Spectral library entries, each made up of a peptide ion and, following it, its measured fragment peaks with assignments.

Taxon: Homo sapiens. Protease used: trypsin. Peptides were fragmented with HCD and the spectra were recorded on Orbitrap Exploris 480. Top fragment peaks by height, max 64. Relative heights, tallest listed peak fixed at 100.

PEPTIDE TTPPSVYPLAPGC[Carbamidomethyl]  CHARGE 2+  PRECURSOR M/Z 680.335
101.071:5
110.071:3
129.102:5
130.086:4
133.043:2 [immonium C(cam)]
136.076:3 [immonium Y]
147.113:4
155.081:8 [int PG]
159.077:2
159.113:4 [int SV-CO]
171.149:19
179.048:29 [y1]
183.149:8 [int PL-CO]
187.108:3 [int SV]
199.144:7
210.025:4
211.144:8 [int PL]
226.240:7
226.255:4
236.070:27 [y2]
240.134:4
249.098:2
272.161:3 [a3]
282.145:7 [b3-H2O]
282.181:6 [int PLA]
286.176:4
291.166:4
310.213:6
333.123:100 [y3]
339.167:5
339.203:7 [int LAPG]
353.218:4
359.192:3
363.203:5
371.229:7
381.213:11 [int PPSV]
404.160:11 [y4]
428.249:3
445.244:3 [int YPLA]
446.261:12
450.271:4
468.282:2
470.296:3
516.282:6
544.276:17 [int PPSVY]
549.203:3
549.340:4
565.299:3 [b6-H2O]
567.348:5
583.307:2 [b6]
614.297:7 [y6]
645.326:2
663.816:10
710.351:4
726.424:3
728.358:4 [b7-H2O]
746.372:4 [b7]
754.414:6
777.364:3 [y7]
797.455:5
799.393:3
825.449:13
1326.626:2
1327.631:3
ID confidence: 0.99

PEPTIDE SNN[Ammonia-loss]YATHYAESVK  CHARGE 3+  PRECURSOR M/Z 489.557
102.055:8 [immonium E]
110.071:73 [immonium H]
115.050:25
129.102:54 [y1-H2O]
130.086:57 [y1-NH3]
131.081:12
136.076:72 [immonium Y]
143.045:7
147.113:100 [y1]
157.061:73
175.071:33
178.054:10
184.072:6 [b2-H2O]
185.055:11 [b2-NH3]
202.082:20 [b2]
203.066:21
210.025:20
211.119:6 [int TH-CO]
226.250:30
235.107:8 [int YA]
239.114:19 [int TH]
246.181:18 [y2]
261.087:12 [int N[Ammonia-loss]Y]
262.151:7
282.073:9 [b3-NH3]
299.098:19 [b3]
300.083:12
301.130:7 [int HY]
330.109:14
332.124:8 [int N[Ammonia-loss]YA]
333.213:26 [y3]
348.119:22
358.104:9
417.140:16
417.211:44 [y7^2+]
419.156:11
433.173:7 [int N[Ammonia-loss]YAT]
447.151:6
462.256:12 [y4]
467.735:38 [y8^2+]
501.209:8 [int HYAE]
503.252:14 [y9^2+]
533.293:38 [y5]
570.227:11
584.786:8 [y10^2+]
588.240:6
624.290:6 [y11-H2O^2+]
624.784:12 [y11-NH3^2+]
633.294:32 [y11^2+]
673.297:11
681.802:22 [y12-NH3^2+]
685.258:7
689.290:7
690.808:22
696.356:79 [y6]
833.416:36 [y7]
848.320:8
933.379:6
934.467:30 [y8]
1002.395:9
1020.409:7
1048.399:9
1117.428:16 [b10-NH3]
1135.434:9
ID confidence: 0.90

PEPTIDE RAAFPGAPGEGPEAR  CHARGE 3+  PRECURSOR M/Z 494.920
101.071:8
102.055:9 [immonium E]
110.071:9
120.081:30 [immonium F]
129.102:44
130.087:10
136.076:21
147.113:19
155.082:12
157.061:13
159.092:13
170.060:7
175.071:18
175.119:19 [y1]
187.144:100
203.067:8
207.113:26
210.026:11
212.022:8
215.139:36
226.240:21
226.256:9
227.103:17
235.107:11
237.124:8
246.157:7 [y2]
290.147:8
298.156:12
344.182:11
377.708:65
392.721:11
406.186:15
406.699:23 [y8^2+]
417.212:9
429.246:39
446.252:8 [b4]
448.217:9
467.735:8
486.293:9
528.314:11
529.274:15 [y5]
535.229:28
563.243:13
600.325:25 [b6]
615.337:8
643.368:34 [a7]
647.366:11
648.314:38
657.358:11
658.314:10 [y6]
670.376:20
671.363:32 [b7]
676.326:40
679.367:13
696.355:9
699.344:7
715.337:26 [y7]
754.410:26
759.341:12
777.356:90
804.424:8
812.387:13 [y8]
861.485:7
934.467:7
ID confidence: 0.99